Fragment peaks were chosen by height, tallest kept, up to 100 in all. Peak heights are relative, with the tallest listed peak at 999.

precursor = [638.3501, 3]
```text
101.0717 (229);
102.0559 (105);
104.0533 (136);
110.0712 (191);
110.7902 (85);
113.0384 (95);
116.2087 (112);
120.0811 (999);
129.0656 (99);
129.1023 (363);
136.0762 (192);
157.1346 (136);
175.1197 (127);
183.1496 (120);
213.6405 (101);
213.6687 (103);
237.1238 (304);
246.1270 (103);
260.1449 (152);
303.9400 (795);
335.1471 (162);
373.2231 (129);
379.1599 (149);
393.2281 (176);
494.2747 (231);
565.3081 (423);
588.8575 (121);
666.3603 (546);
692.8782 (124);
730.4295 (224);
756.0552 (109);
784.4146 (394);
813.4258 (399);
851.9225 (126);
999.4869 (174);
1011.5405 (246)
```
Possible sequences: {"MKLPIFIADAFTATAFR": "99%"}
PTMs: none
Theoretical neutral mass: 1912.0281 Da
Error: +0.2 ppm
Cleavages seen: 10 of 16
What each peak is: {"imm. M": 104.0533, "imm. F": 120.0811, "y1": 175.1197, "b2": 260.1449, "b3": 373.2231, "y3": 393.2281, "y4": 494.2747, "y5": 565.3081, "y6": 666.3603, "b6": 730.4295, "y7": 813.4258, "y9": 999.4869}

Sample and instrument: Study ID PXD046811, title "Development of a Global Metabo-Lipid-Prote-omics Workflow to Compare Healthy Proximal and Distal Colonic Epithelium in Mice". The sample originates from Mus musculus. Conditions of this sample: genotype: wild type; health: healthy. Proteolysis: trypsin. Run on Q Exactive HF-X, fragmented with HCD.